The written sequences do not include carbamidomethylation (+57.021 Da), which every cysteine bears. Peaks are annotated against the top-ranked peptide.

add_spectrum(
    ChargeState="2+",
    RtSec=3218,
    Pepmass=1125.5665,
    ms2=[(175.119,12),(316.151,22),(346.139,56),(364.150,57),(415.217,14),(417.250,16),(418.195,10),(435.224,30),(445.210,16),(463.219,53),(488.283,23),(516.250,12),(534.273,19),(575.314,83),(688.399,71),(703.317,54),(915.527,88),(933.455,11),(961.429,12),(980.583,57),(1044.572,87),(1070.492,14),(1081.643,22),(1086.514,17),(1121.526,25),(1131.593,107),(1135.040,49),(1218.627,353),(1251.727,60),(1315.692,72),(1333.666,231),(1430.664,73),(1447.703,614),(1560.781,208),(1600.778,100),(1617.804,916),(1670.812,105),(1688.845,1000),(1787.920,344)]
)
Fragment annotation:
1688.85 y16
1617.80 y15
1447.70 y13
1218.63 y11
1787.92 y17
1333.67 y12
1560.78 y14
1131.59 y10
1670.81 y16-H2O
1600.78 y15-NH3
915.53 y8
1044.57 y9
575.31 y5
1430.66 y13-NH3
688.40 y6
364.15 b3
346.14 b3-H2O
463.22 b4
435.22 a4
488.28 y4
316.15 int SEV
417.25 y3
445.21 b4-H2O
415.22 int SEVV
175.12 y1
Sequences that fit:
1. FSEVVAGLNDSSENLLSAIER | 0.99
Calculated mass: 2249.1176 Da | Bond coverage: 16 of 20 | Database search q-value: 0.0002 | Protein: inositol-3-phosphate synthase (PPAR00522_LOCUS19933, A0A7S0VHK9) | Stretches of unproven order: F1-E3, N14-L15, I19-E20

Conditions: Material from Polytomella sp. SAG 198.80 was analysed. Experimental condition: strain: SAG 198.80; material: cells; medium: HBP medium with butyrate (1 gC/L); time: exponential growth phase. Digestion protease: trypsin. Run on Q Exactive HF.